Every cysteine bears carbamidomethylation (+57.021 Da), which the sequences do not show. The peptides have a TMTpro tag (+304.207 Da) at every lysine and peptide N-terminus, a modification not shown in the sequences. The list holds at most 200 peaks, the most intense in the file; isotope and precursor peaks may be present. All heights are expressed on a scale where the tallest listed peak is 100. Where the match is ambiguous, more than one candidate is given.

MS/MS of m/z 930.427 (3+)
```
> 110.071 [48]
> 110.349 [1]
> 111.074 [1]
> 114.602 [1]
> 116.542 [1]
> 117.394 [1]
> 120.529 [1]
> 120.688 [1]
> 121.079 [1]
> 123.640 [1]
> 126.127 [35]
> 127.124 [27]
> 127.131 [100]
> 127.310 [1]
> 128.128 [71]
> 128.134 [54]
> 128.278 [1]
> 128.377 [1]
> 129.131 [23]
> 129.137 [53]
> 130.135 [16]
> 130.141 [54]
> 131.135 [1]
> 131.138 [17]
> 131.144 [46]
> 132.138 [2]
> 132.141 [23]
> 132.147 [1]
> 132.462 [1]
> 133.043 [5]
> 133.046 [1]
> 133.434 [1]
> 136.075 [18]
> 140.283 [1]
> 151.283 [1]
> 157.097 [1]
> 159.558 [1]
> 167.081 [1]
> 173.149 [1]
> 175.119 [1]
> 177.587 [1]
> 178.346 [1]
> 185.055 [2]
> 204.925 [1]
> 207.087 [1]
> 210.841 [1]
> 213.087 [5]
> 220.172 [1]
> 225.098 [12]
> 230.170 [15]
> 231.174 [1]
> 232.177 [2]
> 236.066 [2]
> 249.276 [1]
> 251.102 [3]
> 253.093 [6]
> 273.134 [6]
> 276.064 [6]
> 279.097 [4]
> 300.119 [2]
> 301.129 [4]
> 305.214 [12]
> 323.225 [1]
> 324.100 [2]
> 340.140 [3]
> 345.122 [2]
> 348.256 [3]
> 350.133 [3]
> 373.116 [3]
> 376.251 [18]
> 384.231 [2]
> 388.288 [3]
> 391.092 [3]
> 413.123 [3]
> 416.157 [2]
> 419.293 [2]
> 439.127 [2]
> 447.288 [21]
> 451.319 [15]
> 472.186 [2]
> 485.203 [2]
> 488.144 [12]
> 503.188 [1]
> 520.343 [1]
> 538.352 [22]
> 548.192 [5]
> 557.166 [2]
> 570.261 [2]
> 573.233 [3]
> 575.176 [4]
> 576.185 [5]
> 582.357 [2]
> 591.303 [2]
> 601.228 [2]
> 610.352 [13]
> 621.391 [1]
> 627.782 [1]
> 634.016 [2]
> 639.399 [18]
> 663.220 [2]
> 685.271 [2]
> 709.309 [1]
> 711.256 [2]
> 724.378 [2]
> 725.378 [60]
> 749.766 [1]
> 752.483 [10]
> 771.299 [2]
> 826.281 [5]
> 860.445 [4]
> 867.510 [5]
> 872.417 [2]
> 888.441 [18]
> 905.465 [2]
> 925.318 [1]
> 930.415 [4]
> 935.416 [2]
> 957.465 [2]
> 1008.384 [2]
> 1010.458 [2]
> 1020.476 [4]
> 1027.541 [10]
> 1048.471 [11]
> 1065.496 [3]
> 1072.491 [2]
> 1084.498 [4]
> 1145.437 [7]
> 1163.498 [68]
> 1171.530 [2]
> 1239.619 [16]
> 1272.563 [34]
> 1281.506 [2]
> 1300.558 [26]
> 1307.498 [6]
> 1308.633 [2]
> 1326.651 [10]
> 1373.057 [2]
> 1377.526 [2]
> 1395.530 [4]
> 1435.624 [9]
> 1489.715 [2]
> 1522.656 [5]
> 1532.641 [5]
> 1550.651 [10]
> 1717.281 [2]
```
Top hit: AAYDYCDHYSPDCDLTSK (99%)
Mods: only the fixed ones
Monoisotopic mass: 2788.2606 Da
Share of listed intensity explained: 87%
Backbone bonds with an ion: 16 of 17
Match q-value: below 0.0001
Observed mass: 2788.259 Da
Stretches of unproven order: P11-D12
Fragment annotation:
110.071,imm H
111.074,imm H iso1
126.127,reporter
127.124,reporter
127.131,reporter
128.128,reporter
128.134,reporter
129.131,reporter
129.137,reporter
130.135,reporter
130.141,reporter
131.135,reporter
131.138,reporter
131.144,reporter
132.138,reporter
132.141,reporter
132.147,reporter
133.043,imm C(cam)
136.075,imm Y
213.087,PD internal
225.098,DH-CO internal
251.102,YS internal
253.093,DH internal
273.134,HY-CO internal
276.064,CD internal
279.097,YD internal
300.119,SPD internal
301.129,HY internal
305.214,whole tag
324.100,YC internal
348.256,a1
350.133,AYD internal
373.116,PDC internal
376.251,b1
391.092,DCD internal
413.123,CDH internal
416.157,DHY internal
419.293,a2
439.127,DYC internal
447.288,b2
451.319,y1
488.144,PDCD internal
503.188,DHYS internal
520.343,y2-H2O
538.352,y2
576.185,YCDH internal
582.357,a3
601.228,PDCDL internal
610.352,b3
621.391,y3-H2O
639.399,y3
725.378,b4
752.483,y4
860.445,a5
867.510,y5
888.441,b5
1020.476,a6
1027.541,y6
1048.471,b6
1163.498,b7
1239.619,y8
1272.563,a8
1300.558,b8
1308.633,y9-H2O
1326.651,y9
1489.715,y10
1522.656,a10
1532.641,b10-H2O
1550.651,b10

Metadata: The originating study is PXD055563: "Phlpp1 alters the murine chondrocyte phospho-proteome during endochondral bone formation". The sample comes from Mus musculus. Sample details: material: chondrocytes; extract: total protein (unenriched); fraction: 06. The enzyme used for digestion was trypsin. The instrument used was Orbitrap Fusion Lumos.